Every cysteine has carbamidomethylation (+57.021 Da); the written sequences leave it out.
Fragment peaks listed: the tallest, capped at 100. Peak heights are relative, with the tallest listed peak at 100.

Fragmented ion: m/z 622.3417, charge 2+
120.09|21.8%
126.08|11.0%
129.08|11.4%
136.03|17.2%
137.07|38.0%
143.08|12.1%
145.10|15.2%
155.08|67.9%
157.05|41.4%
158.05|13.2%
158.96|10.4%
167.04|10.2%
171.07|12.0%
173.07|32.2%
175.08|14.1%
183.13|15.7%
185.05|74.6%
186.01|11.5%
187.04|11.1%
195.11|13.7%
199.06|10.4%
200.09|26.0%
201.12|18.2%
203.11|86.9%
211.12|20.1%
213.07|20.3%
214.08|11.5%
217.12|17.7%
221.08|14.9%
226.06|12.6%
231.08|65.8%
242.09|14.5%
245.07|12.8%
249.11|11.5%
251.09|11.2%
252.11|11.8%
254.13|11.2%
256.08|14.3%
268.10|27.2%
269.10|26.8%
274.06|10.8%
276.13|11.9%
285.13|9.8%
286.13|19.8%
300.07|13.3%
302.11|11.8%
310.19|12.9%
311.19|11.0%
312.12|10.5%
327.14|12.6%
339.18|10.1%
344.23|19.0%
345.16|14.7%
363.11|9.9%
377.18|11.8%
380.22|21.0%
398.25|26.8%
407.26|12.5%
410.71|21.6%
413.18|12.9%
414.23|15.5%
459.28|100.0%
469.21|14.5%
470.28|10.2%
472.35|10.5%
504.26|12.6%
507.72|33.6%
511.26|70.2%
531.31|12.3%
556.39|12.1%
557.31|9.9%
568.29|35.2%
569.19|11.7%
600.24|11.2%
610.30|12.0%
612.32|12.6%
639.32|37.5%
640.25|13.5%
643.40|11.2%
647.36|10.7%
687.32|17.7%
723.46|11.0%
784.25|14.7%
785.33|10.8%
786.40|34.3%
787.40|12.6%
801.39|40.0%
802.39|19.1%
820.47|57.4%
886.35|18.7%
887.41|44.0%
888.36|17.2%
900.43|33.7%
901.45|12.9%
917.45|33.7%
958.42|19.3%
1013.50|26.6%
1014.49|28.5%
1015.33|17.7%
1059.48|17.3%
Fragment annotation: 185.05 -> b2, 511.26 -> y4, 155.08 -> y1, 887.41 -> y8, 157.05 -> a2, 137.07 -> y1-H2O, 639.32 -> y6, 568.29 -> y5, 786.40 -> y7, 268.10 -> b3-H2O, 269.10 -> y2, 398.25 -> y3, 120.09 -> imm F, 380.22 -> y3-H2O, 286.13 -> b3, 958.42 -> y9, 1059.48 -> y10, 888.36 -> y8 isotope, 640.25 -> y6 isotope, 787.40 -> y7 isotope, 252.11 -> y2-NH3, 569.19 -> y5 isotope, 251.09 -> y2-H2O, 167.04 -> b2-H2O, 339.18 -> b4-H2O
Best candidate: LATATFAGIENK[+8.0142]
P(correct): 0.99
Modified residues: a heavy SILAC label on K12
Error: -0.9 ppm
Bonds covered: 10 of 11
Protein: Electrogenic aspartate/glutamate antiporter SLC25A12, mitochondrial (SLC25A12, O75746)
Protein positions: 641-652
Taxon: Homo sapiens
Precursor neutral mass: 1242.669 Da

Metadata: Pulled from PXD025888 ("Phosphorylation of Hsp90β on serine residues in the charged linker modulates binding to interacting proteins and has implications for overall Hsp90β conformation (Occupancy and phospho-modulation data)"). Sample: Homo sapiens. These spectra were measured on Orbitrap Fusion. Fragments were measured at unit resolution, so match them within 0.5 m/z.